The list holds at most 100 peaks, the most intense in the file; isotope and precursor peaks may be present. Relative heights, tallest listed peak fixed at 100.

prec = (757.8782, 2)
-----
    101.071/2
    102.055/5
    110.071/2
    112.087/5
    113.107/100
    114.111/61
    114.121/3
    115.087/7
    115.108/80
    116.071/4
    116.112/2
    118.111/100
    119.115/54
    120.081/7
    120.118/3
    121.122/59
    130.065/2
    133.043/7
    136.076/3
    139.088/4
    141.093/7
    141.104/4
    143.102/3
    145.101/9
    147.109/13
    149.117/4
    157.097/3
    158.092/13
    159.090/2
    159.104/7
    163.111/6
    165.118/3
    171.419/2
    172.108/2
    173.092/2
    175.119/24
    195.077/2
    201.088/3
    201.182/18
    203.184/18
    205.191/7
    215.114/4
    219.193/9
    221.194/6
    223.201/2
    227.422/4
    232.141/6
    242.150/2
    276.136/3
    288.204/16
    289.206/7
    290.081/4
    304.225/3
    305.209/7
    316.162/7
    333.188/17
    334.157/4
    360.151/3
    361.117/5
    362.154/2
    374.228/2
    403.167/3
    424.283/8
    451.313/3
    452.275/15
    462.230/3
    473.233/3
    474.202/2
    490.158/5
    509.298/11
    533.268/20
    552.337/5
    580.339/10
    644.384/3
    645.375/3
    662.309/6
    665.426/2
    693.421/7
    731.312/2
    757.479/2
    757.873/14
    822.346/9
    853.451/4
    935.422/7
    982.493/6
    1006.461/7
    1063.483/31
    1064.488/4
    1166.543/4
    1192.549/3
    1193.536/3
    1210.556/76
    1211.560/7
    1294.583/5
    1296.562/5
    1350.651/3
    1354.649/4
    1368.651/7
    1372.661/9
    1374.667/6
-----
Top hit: [iTRAQ8plex]-FGALC[Carbamidomethyl]EAETGR
How sure: 99%
Other candidates: nothing close
Mods: an iTRAQ 8-plex tag on the N-terminus and carbamidomethylation on C5 | Error: -5.5 ppm | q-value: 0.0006 | Organism: Capra hircus | Measured neutral mass: 1513.742 Da
Peaks accounted for: y1 175.119, y2 232.141, y3 333.188, y4 462.230, y5 533.268, y6 662.309, y7 822.346, y8 935.422, y9 1006.461, y10 1063.483, b1 452.275, b2 509.298, b3 580.339, b4 693.421, b5 853.451, b6 982.493, y1-NH3 158.092, y2-NH3 215.114, y3-NH3 316.162, a1 424.283, a3 552.337, a4 665.426, internal GAL 242.150, internal C[Carbamidomethyl]EA 361.117, internal LC[Carbamidomethyl]E 403.167, internal ALC[Carbamidomethyl]E 474.202, internal C[Carbamidomethyl]EAE 490.158, E immonium 102.055, R-NH3 immonium 112.087, C(cam) immonium 133.043, reporter ion 113.107, reporter ion 114.111, reporter ion 114.121, reporter ion 115.108, reporter ion 116.112, reporter ion 118.111, reporter ion 119.115, reporter ion 120.118, reporter ion 121.122, y10 iso1 1064.488

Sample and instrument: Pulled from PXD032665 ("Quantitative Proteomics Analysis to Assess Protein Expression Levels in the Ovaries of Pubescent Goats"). Taxonomy: Capra hircus. Recorded for this sample: strain: Anhui white goat; material: ovary; itraq mix: prepubertal and pubertal ovaries. Peptides were generated by digestion with trypsin. Mass spectrometer: Q Exactive HF.